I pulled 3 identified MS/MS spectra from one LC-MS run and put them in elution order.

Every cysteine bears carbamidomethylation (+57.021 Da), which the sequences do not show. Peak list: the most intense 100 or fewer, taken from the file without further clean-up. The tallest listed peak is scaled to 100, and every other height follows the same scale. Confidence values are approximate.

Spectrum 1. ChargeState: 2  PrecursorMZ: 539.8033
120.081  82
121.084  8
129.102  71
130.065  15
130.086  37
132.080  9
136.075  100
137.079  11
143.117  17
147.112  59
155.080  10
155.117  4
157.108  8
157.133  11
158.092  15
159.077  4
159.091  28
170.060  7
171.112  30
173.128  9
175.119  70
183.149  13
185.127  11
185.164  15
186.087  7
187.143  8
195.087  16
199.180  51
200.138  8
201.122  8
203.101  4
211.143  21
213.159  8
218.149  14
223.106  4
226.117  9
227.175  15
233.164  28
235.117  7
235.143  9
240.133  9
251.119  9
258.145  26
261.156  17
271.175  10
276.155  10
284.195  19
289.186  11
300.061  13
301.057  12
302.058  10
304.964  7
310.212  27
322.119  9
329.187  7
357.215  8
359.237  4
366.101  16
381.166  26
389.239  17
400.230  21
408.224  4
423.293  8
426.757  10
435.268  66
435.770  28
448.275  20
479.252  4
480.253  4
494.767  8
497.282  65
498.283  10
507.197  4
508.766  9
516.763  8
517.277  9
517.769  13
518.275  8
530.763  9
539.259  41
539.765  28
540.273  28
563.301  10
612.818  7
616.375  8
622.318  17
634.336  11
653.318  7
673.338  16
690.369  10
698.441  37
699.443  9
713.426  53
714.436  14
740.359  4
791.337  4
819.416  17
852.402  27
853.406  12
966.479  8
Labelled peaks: 147.112 is y1, 276.155 is y2, 389.239 is y3, 698.441 is y6, 381.166 is b3, 690.369 is b6, 129.102 is y1-H2O, 130.086 is y1-NH3, 258.145 is y2-H2O, 159.091 is imm. W, 699.443 is y6 iso1
Likeliest peptide: WGHPLVIEK
Probability: 0.98
Intensity explained: 18%

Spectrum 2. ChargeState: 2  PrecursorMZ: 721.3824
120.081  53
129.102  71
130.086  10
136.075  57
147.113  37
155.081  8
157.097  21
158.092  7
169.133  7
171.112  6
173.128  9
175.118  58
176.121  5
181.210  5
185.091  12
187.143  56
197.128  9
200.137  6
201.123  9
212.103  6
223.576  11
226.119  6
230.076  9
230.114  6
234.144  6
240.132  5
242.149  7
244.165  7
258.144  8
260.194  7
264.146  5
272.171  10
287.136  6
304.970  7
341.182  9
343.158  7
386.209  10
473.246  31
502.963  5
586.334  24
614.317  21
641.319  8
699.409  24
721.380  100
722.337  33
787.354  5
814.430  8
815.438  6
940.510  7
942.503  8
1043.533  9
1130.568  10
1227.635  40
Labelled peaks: 175.118 is y1, 386.209 is y3, 473.246 is y4, 586.334 is y5, 699.409 is y6, 814.430 is y7, 942.503 is y8, 1043.533 is y9, 1130.568 is y10, 1227.635 is y11, 614.317 is y11^2+, 158.092 is y1-NH3, 197.128 is b2-H2O, 187.143 is a2, 721.380 is precursor^2+, 157.097 is int. PS-CO, 173.128 is int. LS-CO, 185.091 is int. PS, 201.123 is int. LS, 212.103 is int. PN, 230.114 is int. TQ, 176.121 is y1 iso1, 815.438 is y7 iso1
Likeliest peptide: TIPSTQDLLSPNR
Probability: 0.99
Intensity explained: 53%

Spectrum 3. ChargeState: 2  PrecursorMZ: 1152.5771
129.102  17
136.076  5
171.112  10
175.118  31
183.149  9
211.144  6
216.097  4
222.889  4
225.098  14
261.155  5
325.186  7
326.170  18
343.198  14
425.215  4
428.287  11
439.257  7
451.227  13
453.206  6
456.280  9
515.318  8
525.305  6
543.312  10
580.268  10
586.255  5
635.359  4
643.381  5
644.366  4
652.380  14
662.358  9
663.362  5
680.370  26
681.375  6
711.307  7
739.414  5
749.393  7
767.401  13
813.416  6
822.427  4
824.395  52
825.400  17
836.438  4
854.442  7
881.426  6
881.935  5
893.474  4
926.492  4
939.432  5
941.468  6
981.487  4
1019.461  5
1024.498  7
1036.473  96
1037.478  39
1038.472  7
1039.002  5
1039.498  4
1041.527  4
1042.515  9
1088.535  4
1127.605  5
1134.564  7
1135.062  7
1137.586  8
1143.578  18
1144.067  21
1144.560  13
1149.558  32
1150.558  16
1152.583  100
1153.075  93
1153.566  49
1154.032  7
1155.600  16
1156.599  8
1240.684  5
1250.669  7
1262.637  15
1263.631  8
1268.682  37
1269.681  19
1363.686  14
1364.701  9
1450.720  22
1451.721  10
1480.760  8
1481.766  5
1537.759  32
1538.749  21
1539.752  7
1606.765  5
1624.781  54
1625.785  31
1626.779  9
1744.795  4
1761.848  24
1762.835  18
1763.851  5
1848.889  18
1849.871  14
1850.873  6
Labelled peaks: 175.118 is y1, 451.227 is y3, 580.268 is y4, 711.307 is y5, 824.395 is y6, 939.432 is y7, 1036.473 is y8, 1149.558 is y9, 1262.637 is y10, 1363.686 is y11, 1450.720 is y12, 1537.759 is y13, 1624.781 is y14, 1761.848 is y15, 881.426 is y15^2+, 1848.889 is y16, 981.487 is y17^2+, 1039.002 is y18^2+, 1088.535 is y19^2+, 343.198 is b3, 456.280 is b4, 543.312 is b5, 680.370 is b6, 767.401 is b7, 854.442 is b8, 941.468 is b9, 1042.515 is b10, 1155.600 is b11, 1268.682 is b12, 1480.760 is b14, 1019.461 is y8-NH3, 1606.765 is y14-H2O, 1744.795 is y15-NH3, 211.144 is b2-NH3, 325.186 is b3-H2O, 326.170 is b3-NH3, 439.257 is b4-NH3, 525.305 is b5-H2O, 662.358 is b6-H2O, 749.393 is b7-H2O, 1024.498 is b10-H2O, 1137.586 is b11-H2O, 1250.669 is b12-H2O, 428.287 is a4, 515.318 is a5, 652.380 is a6, 1127.605 is a11, 1240.684 is a12, 1143.578 is precursor-H2O^2+, 1152.583 is precursor^2+, 225.098 is int. SH, 425.215 is int. LSHS, 453.206 is int. DLSH, 586.255 is int. PDLME, 663.362 is b6-H2O iso1, 681.375 is b6 iso1, 825.400 is y6 iso1, 881.935 is y15^2+ iso1, 1037.478 is y8 iso1, 1038.472 is y8 iso2, 1039.498 is y18^2+ iso1, 1150.558 is y9 iso1, 1153.075 is precursor^2+ iso1, 1153.566 is precursor^2+ iso2, 1156.599 is b11 iso1, 1263.631 is y10 iso1, 1269.681 is b12 iso1, 1364.701 is y11 iso1, 1451.721 is y12 iso1, 1481.766 is b14 iso1, 1538.749 is y13 iso1, 1539.752 is y13 iso2, 1625.785 is y14 iso1, 1626.779 is y14 iso2
Likeliest peptide: KVDLSHSSSTLLPDLMEFER
Probability: 0.99
Intensity explained: 86%

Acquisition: Organism of origin: Mus musculus. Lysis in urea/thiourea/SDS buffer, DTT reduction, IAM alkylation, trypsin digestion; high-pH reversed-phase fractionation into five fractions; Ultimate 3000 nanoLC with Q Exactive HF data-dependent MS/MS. Experimental condition: material: male germ cells; fraction: fraction 3. The proteins underwent trypsin digestion. Spectra from Q Exactive HF, fragmentation method HCD.